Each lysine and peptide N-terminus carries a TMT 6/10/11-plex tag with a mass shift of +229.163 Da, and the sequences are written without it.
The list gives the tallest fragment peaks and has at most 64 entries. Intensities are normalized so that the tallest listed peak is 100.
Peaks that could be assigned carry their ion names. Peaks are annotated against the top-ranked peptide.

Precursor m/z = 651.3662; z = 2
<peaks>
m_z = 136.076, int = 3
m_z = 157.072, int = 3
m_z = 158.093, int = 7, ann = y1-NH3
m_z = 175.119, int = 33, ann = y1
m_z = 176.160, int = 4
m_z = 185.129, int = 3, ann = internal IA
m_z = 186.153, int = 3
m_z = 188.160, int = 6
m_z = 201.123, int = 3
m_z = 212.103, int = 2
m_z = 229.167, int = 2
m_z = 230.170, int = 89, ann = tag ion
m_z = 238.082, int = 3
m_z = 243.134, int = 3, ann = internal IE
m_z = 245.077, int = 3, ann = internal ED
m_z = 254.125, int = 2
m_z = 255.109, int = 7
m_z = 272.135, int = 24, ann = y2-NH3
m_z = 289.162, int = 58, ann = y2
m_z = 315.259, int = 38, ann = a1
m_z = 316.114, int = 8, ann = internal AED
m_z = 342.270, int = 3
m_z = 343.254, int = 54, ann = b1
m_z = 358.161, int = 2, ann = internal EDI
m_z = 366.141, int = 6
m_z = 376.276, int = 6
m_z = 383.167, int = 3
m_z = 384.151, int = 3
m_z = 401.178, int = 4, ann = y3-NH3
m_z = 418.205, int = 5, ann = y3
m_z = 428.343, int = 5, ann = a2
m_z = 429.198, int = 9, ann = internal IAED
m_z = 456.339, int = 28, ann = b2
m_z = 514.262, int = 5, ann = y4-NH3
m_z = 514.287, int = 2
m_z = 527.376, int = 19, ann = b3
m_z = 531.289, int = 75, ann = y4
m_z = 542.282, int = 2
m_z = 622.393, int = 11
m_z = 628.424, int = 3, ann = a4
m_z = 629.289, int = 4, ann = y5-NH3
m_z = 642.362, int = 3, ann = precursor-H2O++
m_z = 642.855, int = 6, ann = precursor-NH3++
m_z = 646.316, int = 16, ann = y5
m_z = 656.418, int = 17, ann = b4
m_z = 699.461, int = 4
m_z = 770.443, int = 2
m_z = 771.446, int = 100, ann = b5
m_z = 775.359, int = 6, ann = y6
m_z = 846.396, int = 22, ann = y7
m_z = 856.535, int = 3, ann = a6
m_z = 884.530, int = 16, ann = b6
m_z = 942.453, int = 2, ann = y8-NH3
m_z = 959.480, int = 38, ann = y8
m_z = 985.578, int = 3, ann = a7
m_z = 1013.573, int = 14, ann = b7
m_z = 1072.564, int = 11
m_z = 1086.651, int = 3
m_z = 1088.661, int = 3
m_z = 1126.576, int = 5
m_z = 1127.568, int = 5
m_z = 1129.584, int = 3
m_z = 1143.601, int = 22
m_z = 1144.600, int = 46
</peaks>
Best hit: IIAEDIENR - 99%
Mods: only the fixed ones | Chemical formula: C53[13C]4H97N14[15N]O19 | Explained intensity: 80% | Backbone bonds with an ion: 8 of 8 | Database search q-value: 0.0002 | Protein match: Lectin type C (lectin-28C, Q9VLW1) | Species: Drosophila melanogaster | Neutral mass: 1300.718 Da | Order taken from the database: none

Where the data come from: organism=Drosophila melanogaster. Conditions of this sample: run type: fraction series; strain: w1118; material: thorax (skeletal muscle), male; mixed conditions: age 1 week and 8 weeks; fraction: 9. Proteolysis was carried out with trypsin. Tandem mass spectra were obtained on Orbitrap Fusion by means of HCD fragmentation.